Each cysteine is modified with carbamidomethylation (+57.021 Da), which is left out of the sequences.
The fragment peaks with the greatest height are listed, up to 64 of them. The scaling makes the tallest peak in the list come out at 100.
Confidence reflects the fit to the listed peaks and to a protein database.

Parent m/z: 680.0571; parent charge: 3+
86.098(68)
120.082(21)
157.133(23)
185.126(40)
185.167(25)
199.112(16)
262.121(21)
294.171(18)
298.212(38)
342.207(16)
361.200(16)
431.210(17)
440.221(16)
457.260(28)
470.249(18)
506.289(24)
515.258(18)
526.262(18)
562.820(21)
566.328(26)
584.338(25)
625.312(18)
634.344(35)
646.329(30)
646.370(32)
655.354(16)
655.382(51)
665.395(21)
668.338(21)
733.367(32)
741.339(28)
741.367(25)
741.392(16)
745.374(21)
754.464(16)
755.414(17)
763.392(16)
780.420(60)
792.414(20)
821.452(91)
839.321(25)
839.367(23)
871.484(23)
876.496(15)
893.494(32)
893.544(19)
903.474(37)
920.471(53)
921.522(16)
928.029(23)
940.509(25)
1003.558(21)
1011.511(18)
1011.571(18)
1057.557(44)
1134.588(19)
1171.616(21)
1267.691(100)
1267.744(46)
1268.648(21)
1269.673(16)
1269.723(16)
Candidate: LALVFNIPLHQINQVYR (good)
Modifications: none
Formula: C96H152N26O23
Calculated monoisotopic mass: 2037.1524 Da
Mass error: -1.4 ppm
Bonds covered: 5 of 16
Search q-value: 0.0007
From protein: Upstream-binding protein 1 (UBP1, Q9NZI7)
Measured neutral mass: 2037.149 Da
Order not fixed by the main ion series: L1-A2, F5-I7, P8-L9, H10-R17
Ion assignments:
imm L/I 86.098
imm F 120.082
a2 157.133
b2 185.126
b3 298.212
y10++ 634.344
b7-NH3 754.464
y13++ 821.452
y7-NH3 903.474
y8 1057.557
y10 1267.691

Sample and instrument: Organism of origin: Homo sapiens. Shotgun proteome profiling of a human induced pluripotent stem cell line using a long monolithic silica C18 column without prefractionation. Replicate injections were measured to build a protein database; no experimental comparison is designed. Sample conditions: material: induced pluripotent stem cells; strain: 32R1-P32. Proteins were subjected to digestion with trypsin. Note that the instrument was TripleTOF 5600.